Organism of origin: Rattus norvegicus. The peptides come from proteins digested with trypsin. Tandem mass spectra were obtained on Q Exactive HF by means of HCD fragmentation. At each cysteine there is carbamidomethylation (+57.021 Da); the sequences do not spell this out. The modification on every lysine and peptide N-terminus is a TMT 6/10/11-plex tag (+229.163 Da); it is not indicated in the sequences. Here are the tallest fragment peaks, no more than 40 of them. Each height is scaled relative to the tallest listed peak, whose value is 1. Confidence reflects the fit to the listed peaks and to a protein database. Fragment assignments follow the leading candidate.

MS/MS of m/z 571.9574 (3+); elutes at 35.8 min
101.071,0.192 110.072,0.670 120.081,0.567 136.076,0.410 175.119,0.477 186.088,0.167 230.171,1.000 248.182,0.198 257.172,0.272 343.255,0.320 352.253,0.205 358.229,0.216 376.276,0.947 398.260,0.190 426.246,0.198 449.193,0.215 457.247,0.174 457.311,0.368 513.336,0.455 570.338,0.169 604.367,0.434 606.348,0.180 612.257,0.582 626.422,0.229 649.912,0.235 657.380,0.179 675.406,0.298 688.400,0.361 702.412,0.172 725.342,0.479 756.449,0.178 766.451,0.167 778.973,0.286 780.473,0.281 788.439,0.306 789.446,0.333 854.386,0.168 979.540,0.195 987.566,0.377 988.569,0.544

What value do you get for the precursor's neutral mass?
1712.850 Da, i.e. (m/z − 1.00728) × 3.

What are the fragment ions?
y1 +R = 175.119, y3 +NC = 449.193, y4 +Y = 612.257, y5 +L = 725.342, y6 +E = 854.386, b1 +Q = 358.229, b3 +VF = 604.367, b4 +A = 675.406, b5 +N = 789.446, imm Q = 101.071, imm F = 120.081, imm Y = 136.076, tag ion = 230.171

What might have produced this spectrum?
QVFANAELYNCR 0.99

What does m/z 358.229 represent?
The peak at m/z 358.229 is b1: the first residue (Q), charge 1+.